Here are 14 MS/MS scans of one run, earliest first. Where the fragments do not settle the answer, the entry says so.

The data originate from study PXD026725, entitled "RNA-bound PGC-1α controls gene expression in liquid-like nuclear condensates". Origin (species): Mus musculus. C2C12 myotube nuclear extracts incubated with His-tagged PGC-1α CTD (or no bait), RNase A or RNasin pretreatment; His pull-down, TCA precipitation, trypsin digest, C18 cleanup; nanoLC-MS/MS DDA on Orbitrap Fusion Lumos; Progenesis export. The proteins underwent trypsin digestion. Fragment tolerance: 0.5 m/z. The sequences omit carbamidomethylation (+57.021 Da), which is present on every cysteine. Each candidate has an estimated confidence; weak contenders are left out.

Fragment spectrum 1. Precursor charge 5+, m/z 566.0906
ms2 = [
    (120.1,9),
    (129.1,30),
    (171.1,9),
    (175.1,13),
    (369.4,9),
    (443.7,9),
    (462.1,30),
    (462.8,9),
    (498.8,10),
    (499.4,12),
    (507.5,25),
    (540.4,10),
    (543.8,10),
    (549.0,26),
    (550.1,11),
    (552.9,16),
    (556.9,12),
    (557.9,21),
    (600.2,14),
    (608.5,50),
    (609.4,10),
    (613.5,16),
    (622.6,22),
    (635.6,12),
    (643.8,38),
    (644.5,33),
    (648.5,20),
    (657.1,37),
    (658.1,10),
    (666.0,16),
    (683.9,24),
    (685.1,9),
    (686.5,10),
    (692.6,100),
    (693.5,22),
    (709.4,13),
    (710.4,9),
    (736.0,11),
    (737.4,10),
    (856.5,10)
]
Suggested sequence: QTDRHVFETESLPASNQSSGRKPVR
Match confidence: 0.99
PTMs: none | Precursor mass error: -0.1 ppm | Species: Mus musculus
Peaks accounted for: {"imm. F": 120.1, "y1": 175.1, "b6 2+": 369.4, "y13 3+": 462.1, "y4": 499.4, "b8 2+": 507.5, "b9 2+": 557.9, "y11 2+": 608.5, "b10 2+": 622.6, "y12 2+": 643.8, "y18 3+": 648.5, "b11 2+": 666.0, "y13 2+": 692.6, "a6": 709.4, "b6": 737.4}

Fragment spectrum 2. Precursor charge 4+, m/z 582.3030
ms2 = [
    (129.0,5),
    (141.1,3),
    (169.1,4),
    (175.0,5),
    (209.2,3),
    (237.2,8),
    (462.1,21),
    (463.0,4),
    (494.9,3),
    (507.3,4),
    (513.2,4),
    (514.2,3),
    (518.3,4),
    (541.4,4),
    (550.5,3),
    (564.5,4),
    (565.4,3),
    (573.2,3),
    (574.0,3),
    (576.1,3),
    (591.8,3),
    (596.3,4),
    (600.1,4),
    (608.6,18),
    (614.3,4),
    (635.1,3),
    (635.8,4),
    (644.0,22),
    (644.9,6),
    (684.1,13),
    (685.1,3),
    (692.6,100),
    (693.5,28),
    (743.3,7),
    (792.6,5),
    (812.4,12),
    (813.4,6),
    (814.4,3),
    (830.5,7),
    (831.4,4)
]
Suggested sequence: HVFETESLPASNQSSGRKPVR
Match confidence: 0.99
PTMs: none | Precursor mass error: +0.1 ppm | Species: Mus musculus
Peaks accounted for: {"b2": 237.2, "y13 3+": 462.1, "b4": 513.2, "b5-H2O": 596.3, "y11 2+": 608.6, "b5": 614.3, "y12 2+": 644.0, "y13-NH3 2+": 684.1, "y13 2+": 692.6, "b6": 743.3, "y15 2+": 792.6, "b7-H2O": 812.4, "b7-H2O isotope": 813.4, "b7": 830.5, "b7 isotope": 831.4}

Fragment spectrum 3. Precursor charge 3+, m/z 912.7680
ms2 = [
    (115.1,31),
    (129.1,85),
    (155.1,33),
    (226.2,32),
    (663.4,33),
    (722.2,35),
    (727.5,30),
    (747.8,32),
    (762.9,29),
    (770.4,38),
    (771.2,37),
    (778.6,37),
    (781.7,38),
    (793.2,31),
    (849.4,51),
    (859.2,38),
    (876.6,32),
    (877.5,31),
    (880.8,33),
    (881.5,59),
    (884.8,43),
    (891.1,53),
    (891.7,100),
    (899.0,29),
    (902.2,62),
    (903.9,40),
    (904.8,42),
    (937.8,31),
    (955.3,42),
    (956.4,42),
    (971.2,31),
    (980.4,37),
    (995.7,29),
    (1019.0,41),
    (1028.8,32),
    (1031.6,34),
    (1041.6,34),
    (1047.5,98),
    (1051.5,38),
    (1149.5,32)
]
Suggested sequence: GGPGERGEHGPPGPAGFPGAPGQNGEPGAK
Match confidence: 0.60
Peaks accounted for: {"b2": 115.1, "y1-H2O": 129.1, "y20 2+": 902.2, "b11": 1031.6}

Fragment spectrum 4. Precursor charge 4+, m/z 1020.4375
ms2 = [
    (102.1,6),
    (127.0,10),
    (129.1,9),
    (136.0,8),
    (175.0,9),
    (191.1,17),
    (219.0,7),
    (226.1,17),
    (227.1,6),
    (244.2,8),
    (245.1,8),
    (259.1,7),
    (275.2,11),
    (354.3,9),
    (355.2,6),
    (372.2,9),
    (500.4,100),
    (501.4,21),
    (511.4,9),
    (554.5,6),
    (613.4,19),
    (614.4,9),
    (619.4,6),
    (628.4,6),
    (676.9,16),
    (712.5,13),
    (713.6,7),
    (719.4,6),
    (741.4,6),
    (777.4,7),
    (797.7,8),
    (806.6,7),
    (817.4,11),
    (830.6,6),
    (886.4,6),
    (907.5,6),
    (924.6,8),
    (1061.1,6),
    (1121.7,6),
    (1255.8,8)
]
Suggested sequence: M(ox)APPPKEVEEDSEDEEMSEDEDDSSGEEEVVIPQKK
Match confidence: 0.35
Close rivals: MAPPPKEVEEDSEDEEM(ox)SEDEDDSSGEEEVVIPQKK 0.20
Localization is not certain.
Peaks accounted for, taking the likeliest candidate: {"y1-H2O": 129.1, "a2": 191.1, "b2": 219.0, "y2": 275.2, "y4": 500.4, "y4 isotope": 501.4, "y5": 613.4, "y5 isotope": 614.4, "y11 2+": 628.4, "y6": 712.5, "y6 isotope": 713.6, "y15 2+": 830.6, "y11": 1255.8}

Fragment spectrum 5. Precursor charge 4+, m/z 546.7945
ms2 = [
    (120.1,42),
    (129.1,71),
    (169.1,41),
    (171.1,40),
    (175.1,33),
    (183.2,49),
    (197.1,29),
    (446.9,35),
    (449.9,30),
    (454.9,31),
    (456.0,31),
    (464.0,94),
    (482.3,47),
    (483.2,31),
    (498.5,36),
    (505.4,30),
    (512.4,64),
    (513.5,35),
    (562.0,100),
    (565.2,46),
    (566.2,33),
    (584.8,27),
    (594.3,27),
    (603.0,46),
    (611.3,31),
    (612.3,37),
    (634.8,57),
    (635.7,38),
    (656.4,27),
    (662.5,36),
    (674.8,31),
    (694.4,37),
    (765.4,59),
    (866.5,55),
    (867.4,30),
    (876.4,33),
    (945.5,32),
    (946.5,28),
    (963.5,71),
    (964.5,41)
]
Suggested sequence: KFGKHGGTIPVVPTAEFQDR
Match confidence: 0.90
PTMs: none | Precursor mass error: +0.1 ppm | Species: Mus musculus
Peaks accounted for: {"imm. F": 120.1, "y1": 175.1, "b9 2+": 464.0, "y8 2+": 482.3, "b10 2+": 512.4, "b11 2+": 562.0, "y4": 565.2, "b12 2+": 611.3, "y5": 694.4, "y6": 765.4, "y7": 866.5, "y7 isotope": 867.4, "y8": 963.5, "y8 isotope": 964.5}

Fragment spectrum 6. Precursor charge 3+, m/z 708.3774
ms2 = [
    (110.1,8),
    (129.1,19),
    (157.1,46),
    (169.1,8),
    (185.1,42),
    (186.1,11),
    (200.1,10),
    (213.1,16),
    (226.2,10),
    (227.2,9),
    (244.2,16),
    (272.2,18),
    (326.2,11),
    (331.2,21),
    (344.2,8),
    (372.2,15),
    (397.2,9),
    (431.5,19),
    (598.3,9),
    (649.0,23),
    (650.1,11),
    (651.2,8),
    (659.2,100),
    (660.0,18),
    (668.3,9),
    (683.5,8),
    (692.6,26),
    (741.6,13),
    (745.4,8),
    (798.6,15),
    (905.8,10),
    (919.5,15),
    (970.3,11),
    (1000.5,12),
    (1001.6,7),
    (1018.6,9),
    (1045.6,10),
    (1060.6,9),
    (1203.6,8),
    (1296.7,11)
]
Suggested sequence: AIETLLVSPAKGSDCLHSPK
Match confidence: 0.90
PTMs: only the fixed ones | Precursor mass error: +0.5 ppm | Species: Mus musculus
Peaks accounted for: {"imm. H": 110.1, "y1-H2O": 129.1, "a2": 157.1, "b2": 185.1, "y2-H2O": 226.2, "y2": 244.2, "y3": 331.2, "b4-H2O": 397.2, "y12 2+": 649.0, "y13 2+": 692.6, "y15 2+": 798.6, "y17 2+": 905.8, "y18 2+": 970.3, "y9": 1000.5, "y9 isotope": 1001.6, "y12": 1296.7}

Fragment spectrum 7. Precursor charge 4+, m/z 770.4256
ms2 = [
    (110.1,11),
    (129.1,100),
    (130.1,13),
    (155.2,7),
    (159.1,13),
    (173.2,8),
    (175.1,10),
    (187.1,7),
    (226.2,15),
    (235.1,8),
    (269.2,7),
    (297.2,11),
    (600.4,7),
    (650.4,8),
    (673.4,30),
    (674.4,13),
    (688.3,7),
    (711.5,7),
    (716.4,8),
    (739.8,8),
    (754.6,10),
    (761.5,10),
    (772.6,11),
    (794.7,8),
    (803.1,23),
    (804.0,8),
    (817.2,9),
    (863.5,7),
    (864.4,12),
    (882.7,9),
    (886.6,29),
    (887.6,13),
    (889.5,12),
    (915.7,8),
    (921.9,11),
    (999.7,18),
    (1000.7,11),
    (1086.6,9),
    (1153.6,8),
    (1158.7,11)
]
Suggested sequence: STKPGAAPTEHKGLVPHNGSLINVGSLLQR
Match confidence: 0.90
PTMs: none | Precursor mass error: -0.0 ppm | Species: Mus musculus
Peaks accounted for: {"imm. H": 110.1, "b3 2+": 159.1, "y1": 175.1, "y6": 673.4, "y6 isotope": 674.4, "y14 2+ or y7-H2O": 754.6, "y7": 772.6, "y15 2+": 803.1, "y8": 886.6, "y8 isotope": 887.6, "y26 3+": 889.5, "y27 3+": 921.9, "y9": 999.7, "y9 isotope": 1000.7}

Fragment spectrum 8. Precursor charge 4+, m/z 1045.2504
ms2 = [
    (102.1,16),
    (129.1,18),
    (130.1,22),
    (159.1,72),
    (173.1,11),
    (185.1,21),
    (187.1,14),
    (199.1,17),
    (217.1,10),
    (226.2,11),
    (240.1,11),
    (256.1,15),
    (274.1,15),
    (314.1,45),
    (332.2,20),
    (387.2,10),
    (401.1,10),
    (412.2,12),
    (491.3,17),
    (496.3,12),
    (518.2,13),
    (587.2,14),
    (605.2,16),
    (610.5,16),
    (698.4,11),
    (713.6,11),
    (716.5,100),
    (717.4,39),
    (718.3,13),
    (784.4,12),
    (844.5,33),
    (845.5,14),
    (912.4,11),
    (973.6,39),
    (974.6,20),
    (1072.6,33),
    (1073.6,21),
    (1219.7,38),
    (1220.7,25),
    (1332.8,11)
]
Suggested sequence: DSEWSLGESPAGGEEQDKQNANSQLSTLFVEKPQTGSVK
Match confidence: 0.90
PTMs: none | Precursor mass error: +0.0 ppm | Species: Mus musculus
Peaks accounted for: {"b2 2+": 102.1, "y1-H2O": 129.1, "y1-NH3": 130.1, "imm. W": 159.1, "b2-H2O": 185.1, "b3-H2O": 314.1, "b3": 332.2, "y5": 491.3, "b9 2+": 496.3, "b4": 518.2, "b5-H2O": 587.2, "b5": 605.2, "y11 2+": 610.5, "y7-H2O": 698.4, "y7": 716.5, "y7 isotope": 717.4, "y8": 844.5, "y8 isotope": 845.5, "y9": 973.6, "y9 isotope": 974.6, "y10": 1072.6, "y10 isotope": 1073.6, "y11": 1219.7, "y11 isotope": 1220.7, "y12": 1332.8}

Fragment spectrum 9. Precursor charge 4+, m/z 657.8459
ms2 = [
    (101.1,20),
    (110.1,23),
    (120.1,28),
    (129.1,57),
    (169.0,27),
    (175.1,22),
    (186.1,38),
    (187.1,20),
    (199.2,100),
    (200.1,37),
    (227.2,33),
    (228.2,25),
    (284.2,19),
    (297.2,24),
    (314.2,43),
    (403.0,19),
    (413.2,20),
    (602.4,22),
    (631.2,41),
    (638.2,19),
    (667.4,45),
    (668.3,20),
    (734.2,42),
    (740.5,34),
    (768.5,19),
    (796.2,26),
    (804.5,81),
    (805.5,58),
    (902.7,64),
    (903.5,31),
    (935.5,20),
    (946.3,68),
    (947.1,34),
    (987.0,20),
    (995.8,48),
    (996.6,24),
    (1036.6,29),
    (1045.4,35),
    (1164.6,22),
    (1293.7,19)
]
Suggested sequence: LLGQQVVSPVKWEQTMHSIYER
Match confidence: 0.99
PTMs: none | Precursor mass error: +0.6 ppm | Species: Mus musculus
Peaks accounted for: {"imm. H": 110.1, "y1": 175.1, "a2": 199.2, "b2": 227.2, "b3": 284.2, "y6 2+": 403.0, "b8 2+": 413.2, "y14 3+": 602.4, "y15 3+": 631.2, "y5": 667.4, "y5 isotope": 668.3, "y11 2+": 740.5, "y6 or y12 2+": 804.5, "y14 2+": 902.7, "y7": 935.5, "y15 2+": 946.3, "y16-H2O 2+ or y16-NH3 2+": 987.0, "y16 2+": 995.8, "y8": 1036.6, "y17 2+": 1045.4, "y9": 1164.6, "y10": 1293.7}

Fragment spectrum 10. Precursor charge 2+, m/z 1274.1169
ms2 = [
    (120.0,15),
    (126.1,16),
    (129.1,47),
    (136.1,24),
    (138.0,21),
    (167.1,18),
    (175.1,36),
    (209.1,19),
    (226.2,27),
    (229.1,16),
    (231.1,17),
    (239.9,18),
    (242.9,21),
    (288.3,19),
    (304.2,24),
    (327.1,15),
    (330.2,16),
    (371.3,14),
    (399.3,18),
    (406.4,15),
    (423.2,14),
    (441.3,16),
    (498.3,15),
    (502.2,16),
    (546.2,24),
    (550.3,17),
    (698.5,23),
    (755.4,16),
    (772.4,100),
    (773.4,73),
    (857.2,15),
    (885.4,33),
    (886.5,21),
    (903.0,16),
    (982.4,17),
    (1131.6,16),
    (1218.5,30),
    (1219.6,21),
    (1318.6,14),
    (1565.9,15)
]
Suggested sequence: NKYGSETSDFTVSVFIPEEELR
Match confidence: 0.99
PTMs: none | Precursor mass error: +0.6 ppm | Species: Mus musculus
Peaks accounted for: {"imm. F": 120.0, "imm. Y": 136.1, "y1": 175.1, "b2-NH3": 226.2, "b2": 242.9, "y2": 288.3, "y3-H2O": 399.3, "b3": 406.4, "y4": 546.2, "b5": 550.3, "y6-NH3": 755.4, "y6": 772.4, "y7": 885.4, "y7 isotope": 886.5, "b9": 982.4, "y9": 1131.6, "y10": 1218.5, "y10 isotope": 1219.6, "y13": 1565.9}

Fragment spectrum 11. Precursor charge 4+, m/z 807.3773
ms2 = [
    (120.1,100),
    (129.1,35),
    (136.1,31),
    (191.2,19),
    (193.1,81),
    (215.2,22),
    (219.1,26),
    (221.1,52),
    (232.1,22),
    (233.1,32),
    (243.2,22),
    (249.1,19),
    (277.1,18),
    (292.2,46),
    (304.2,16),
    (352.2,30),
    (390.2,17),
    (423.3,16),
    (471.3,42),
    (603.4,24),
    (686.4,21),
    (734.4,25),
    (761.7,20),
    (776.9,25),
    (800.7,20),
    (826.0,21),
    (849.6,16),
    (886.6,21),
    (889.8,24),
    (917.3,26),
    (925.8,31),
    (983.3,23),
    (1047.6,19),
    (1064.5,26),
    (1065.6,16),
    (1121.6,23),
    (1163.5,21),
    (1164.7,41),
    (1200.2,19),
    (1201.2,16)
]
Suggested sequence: GYAFIEFASFEDAKEALNSCNKMEIEGR
Match confidence: 0.99
PTMs: only the fixed ones | Precursor mass error: +1.7 ppm | Species: Mus musculus
Peaks accounted for: {"imm. F": 120.1, "imm. Y": 136.1, "a2": 193.1, "y2-NH3": 215.2, "b2": 221.1, "y2": 232.1, "b3": 292.2, "y5": 603.4, "y6": 734.4, "y13 2+": 761.7, "y20 3+": 776.9, "y21 3+": 800.7, "y14 2+": 826.0, "y22 3+": 849.6, "y15 2+": 889.8, "y16 2+": 925.8, "y17 2+": 983.3, "y18 2+": 1047.6, "y20 2+": 1164.7, "y21 2+": 1200.2}

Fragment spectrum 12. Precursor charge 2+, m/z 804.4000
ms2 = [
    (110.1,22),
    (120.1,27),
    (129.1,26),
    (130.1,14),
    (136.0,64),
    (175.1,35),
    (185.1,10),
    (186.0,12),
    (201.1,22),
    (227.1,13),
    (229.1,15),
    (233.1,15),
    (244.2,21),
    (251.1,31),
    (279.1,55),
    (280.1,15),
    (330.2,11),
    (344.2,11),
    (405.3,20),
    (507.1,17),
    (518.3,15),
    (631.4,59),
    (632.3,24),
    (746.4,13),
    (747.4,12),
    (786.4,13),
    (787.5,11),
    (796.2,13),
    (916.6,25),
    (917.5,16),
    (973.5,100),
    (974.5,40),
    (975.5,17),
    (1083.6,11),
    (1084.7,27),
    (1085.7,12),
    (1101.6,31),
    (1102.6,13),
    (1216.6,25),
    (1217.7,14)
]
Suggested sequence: YDLDQGLGDLLTER
Match confidence: 0.99
PTMs: none | Precursor mass error: +1.0 ppm | Species: Mus musculus
Peaks accounted for: {"y1": 175.1, "a2": 251.1, "b2": 279.1, "y3": 405.3, "b4": 507.1, "y4": 518.3, "y5": 631.4, "y5 isotope": 632.3, "y6": 746.4, "y7-NH3": 786.4, "y8": 916.6, "y8 isotope": 917.5, "y9": 973.5, "y9 isotope": 974.5, "y10-H2O": 1083.6, "y10-NH3": 1084.7, "y10-NH3 isotope": 1085.7, "y10": 1101.6, "y10 isotope": 1102.6, "y11": 1216.6, "y11 isotope": 1217.7}

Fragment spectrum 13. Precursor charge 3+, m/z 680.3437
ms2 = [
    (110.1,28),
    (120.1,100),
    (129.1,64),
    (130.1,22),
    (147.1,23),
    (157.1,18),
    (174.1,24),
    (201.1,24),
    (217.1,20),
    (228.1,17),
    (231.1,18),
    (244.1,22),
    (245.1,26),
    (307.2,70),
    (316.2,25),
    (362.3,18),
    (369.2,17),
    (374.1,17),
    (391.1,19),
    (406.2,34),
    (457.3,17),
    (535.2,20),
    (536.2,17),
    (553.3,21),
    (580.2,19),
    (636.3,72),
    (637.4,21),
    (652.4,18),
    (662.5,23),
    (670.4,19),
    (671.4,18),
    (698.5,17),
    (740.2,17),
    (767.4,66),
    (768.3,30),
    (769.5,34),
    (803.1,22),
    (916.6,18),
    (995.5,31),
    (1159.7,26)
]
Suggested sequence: LKLVDEAFQDLMTEVCK
Match confidence: 0.99
PTMs: only the fixed ones | Precursor mass error: -1.1 ppm | Species: Mus musculus
Peaks accounted for: {"imm. F": 120.1, "y1-H2O": 129.1, "y1": 147.1, "y2": 307.2, "y3": 406.2, "y4": 535.2, "y9-H2O 2+": 553.3, "b10 2+": 580.2, "y5": 636.3, "y5 isotope": 637.4, "y11-H2O 2+": 662.5, "b6": 698.5, "y6": 767.4, "y6 isotope": 768.3, "b7": 769.5, "b8": 916.6, "y8": 995.5, "b10": 1159.7}

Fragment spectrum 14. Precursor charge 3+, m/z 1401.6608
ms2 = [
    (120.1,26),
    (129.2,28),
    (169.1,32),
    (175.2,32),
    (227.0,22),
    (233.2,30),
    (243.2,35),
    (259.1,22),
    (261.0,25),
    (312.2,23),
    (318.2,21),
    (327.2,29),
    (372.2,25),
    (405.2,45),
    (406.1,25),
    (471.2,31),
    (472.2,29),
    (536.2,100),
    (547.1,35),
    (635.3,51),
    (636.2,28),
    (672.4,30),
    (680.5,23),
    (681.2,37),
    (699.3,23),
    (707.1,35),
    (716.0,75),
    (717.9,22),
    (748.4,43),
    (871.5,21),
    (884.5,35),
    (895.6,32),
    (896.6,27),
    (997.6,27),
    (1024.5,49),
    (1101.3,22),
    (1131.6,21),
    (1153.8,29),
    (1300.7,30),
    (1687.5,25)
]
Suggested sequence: M(ox)LGQTPTKEELDAIIEEVDEDGSGTIDFEEFLVMMVR
Match confidence: 0.90
PTMs: oxidation on M1 | Precursor mass error: -0.6 ppm | Species: Mus musculus
Peaks accounted for: {"imm. F": 120.1, "y1": 175.2, "a2": 233.2, "b2-H2O": 243.2, "b2": 261.0, "y5 2+ or b3": 318.2, "y3": 405.2, "y4": 536.2, "b5": 547.1, "y5": 635.3, "y5 isotope": 636.2, "b12 2+": 680.5, "b13 2+": 716.0, "y6": 748.4, "y7": 895.6, "y8": 1024.5, "b10": 1131.6, "y30 3+ or y9": 1153.8, "y10": 1300.7}